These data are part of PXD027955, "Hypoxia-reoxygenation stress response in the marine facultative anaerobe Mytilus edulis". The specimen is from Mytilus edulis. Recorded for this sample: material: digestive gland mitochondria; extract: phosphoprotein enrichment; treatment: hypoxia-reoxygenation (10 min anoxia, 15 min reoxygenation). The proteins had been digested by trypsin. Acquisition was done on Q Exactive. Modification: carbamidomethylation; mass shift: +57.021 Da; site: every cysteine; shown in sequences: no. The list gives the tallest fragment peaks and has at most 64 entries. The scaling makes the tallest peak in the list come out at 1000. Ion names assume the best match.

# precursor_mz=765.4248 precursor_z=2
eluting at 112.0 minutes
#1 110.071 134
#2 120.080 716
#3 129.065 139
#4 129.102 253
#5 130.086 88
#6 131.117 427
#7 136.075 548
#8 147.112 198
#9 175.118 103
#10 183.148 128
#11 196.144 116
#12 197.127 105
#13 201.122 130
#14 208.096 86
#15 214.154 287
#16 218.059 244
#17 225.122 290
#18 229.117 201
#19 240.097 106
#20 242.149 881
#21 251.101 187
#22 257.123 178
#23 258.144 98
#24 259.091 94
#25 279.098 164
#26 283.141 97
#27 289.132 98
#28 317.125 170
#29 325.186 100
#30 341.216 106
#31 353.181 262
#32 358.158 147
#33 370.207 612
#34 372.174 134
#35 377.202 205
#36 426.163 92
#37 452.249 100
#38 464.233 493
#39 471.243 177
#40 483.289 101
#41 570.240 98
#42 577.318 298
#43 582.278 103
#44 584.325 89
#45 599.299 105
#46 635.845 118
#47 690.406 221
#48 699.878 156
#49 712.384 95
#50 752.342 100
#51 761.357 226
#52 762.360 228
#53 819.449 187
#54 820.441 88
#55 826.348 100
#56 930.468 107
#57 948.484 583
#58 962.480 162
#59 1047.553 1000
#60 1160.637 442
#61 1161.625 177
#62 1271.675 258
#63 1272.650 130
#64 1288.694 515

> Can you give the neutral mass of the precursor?
Multiplying (m/z − 1.00728) by 2 gives a neutral mass of 1528.835 Da.

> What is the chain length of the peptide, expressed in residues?
Number of residues: 13.

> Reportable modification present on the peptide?
No.

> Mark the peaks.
{"y1-H2O": 129.102, "y1-NH3": 130.086, "y1": 147.112, "internal LS": 201.122, "a2": 214.154, "b2-NH3": 225.122, "internal VE": 229.117, "b2": 242.149, "internal QQ": 257.123, "y2-H2O": 258.144, "internal EE": 259.091, "internal QIV": 341.216, "b3-NH3": 353.181, "internal VEE": 358.158, "b3": 370.207, "internal EEL": 372.174, "y3": 377.202, "y4": 464.233, "internal IVEE": 471.243, "b4": 483.289, "y5": 577.318, "y11-H2O(2+)": 635.845, "y6": 690.406, "y12-H2O(2+)": 699.878, "y7": 819.449, "y8-H2O": 930.468, "y8": 948.484, "y9": 1047.553, "y10": 1160.637, "y11-NH3": 1271.675, "y11": 1288.694}

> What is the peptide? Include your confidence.
IQQIVEELLSTEK
Confidence: 99%

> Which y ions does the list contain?
y1, y3, y4, y5, y6, y7, y8, y9, y10 and y11.

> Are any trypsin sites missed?
The peptide contains none.

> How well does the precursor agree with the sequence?
The m/z should be 765.4247 in theory, so the error is +0.1 ppm.

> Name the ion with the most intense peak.
The peak at m/z 1047.553 is assigned to y9, which represents the last 9 residues (VEELLSTEK), charge 1+.